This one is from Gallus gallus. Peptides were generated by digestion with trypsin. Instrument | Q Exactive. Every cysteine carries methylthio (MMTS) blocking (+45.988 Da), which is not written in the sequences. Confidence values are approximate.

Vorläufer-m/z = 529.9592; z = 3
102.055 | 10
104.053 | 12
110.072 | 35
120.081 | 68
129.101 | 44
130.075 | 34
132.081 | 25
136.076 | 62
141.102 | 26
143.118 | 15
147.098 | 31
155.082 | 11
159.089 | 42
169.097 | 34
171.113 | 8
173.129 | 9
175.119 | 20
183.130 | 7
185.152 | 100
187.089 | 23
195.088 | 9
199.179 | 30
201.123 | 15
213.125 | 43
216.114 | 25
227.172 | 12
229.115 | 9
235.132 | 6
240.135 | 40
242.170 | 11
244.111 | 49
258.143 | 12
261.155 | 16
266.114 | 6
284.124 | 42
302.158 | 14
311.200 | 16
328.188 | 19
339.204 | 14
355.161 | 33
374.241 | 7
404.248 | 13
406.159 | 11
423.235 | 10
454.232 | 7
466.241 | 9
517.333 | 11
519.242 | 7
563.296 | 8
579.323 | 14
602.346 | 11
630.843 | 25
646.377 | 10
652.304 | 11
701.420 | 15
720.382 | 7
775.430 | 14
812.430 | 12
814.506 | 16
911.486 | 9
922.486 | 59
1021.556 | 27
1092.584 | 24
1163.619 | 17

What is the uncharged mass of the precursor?
The value is 1586.856 Da, the product of (m/z − 1.00728) and 3.

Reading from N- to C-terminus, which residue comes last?
Lysine, written K.

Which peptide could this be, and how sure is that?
{"VLDPAAVFEELKEK": "very high, 99%"}

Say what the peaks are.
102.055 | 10 imm. E
104.053 | 12 ?
110.072 | 35 ?
120.081 | 68 imm. F
129.101 | 44 y(1)-H2O
130.075 | 34 ?
132.081 | 25 ?
136.076 | 62 ?
141.102 | 26 ?
143.118 | 15 ?
147.098 | 31 ?
155.082 | 11 ?
159.089 | 42 ?
169.097 | 34 ?
171.113 | 8 ?
173.129 | 9 ?
175.119 | 20 ?
183.130 | 7 ?
185.152 | 100 ?
187.089 | 23 ?
195.088 | 9 ?
199.179 | 30 ?
201.123 | 15 ?
213.125 | 43 ?
216.114 | 25 ?
227.172 | 12 ?
229.115 | 9 ?
235.132 | 6 ?
240.135 | 40 int(PAA)
242.170 | 11 ?
244.111 | 49 ?
258.143 | 12 y(2)-H2O
261.155 | 16 ?
266.114 | 6 ?
284.124 | 42 int(DPA)
302.158 | 14 ?
311.200 | 16 ?
328.188 | 19 b(3)
339.204 | 14 int(PAAV)
355.161 | 33 int(DPAA)
374.241 | 7 ?
404.248 | 13 y(3)
406.159 | 11 int(FEE)
423.235 | 10 ?
454.232 | 7 ?
466.241 | 9 ?
517.333 | 11 y(4)
519.242 | 7 int(FEEL)
563.296 | 8 ?
579.323 | 14 ?
602.346 | 11 ?
630.843 | 25 y(11)^2
646.377 | 10 y(5)
652.304 | 11 ?
701.420 | 15 ?
720.382 | 7 ?
775.430 | 14 y(6)
812.430 | 12 ?
814.506 | 16 ?
911.486 | 9 ?
922.486 | 59 y(7)
1021.556 | 27 y(8)
1092.584 | 24 y(9)
1163.619 | 17 y(10)

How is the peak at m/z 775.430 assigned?
The ion y(6) accounts for m/z 775.430: the last 6 residues (EELKEK), charge 1+.

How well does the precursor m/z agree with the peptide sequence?
+0.1 ppm, based on a calculated m/z of 529.9591.

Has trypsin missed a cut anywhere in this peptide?
The missed-cleavage count is 1, with no cut after K12.

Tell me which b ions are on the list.
b3.